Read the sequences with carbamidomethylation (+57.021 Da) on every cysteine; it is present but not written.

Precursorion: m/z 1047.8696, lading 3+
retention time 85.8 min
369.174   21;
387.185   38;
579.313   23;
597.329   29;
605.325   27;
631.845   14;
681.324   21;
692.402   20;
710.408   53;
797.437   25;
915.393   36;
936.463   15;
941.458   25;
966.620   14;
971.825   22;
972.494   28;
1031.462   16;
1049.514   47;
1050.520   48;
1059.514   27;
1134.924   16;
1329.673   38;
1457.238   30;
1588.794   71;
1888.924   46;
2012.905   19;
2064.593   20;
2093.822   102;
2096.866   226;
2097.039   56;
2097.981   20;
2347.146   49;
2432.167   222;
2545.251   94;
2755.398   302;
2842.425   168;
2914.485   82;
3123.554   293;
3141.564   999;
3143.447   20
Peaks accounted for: 369.17 -> b4-H2O; 387.19 -> b4; 579.31 -> b6-H2O; 597.33 -> b6; 631.85 -> y11^2+; 692.40 -> b7-H2O; 710.41 -> b7; 797.44 -> b8; 936.46 -> y8; 971.83 -> y26^3+; 1050.52 -> y9; 1329.67 -> y23^2+; 1457.24 -> y26^2+; 1588.79 -> y14; 1888.92 -> y16; 2432.17 -> y21; 2545.25 -> y22; 2755.40 -> y24; 2842.43 -> y25; 3141.56 -> parent
Best hit: EVASPLLSEVDLHYPDNLVNSLTTSHYK
Match probability: 90%
Chemical formula: C140H217N35O47
Precursor error: +6.5 ppm
Backbone bonds with an ion: 12 of 27
Precursor neutral mass: 3140.587 Da
Order taken from the database: E1-V2, E9-L12, H13-Y14, P15-N17, L18-V19, S21-K28

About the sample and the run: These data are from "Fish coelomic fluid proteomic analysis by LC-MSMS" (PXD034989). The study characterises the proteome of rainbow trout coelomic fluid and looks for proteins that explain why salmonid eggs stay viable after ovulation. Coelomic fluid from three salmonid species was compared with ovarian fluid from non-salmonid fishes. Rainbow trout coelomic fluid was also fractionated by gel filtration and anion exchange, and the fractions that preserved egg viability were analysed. Protease used: trypsin. The measurements were made on timsTOF Pro.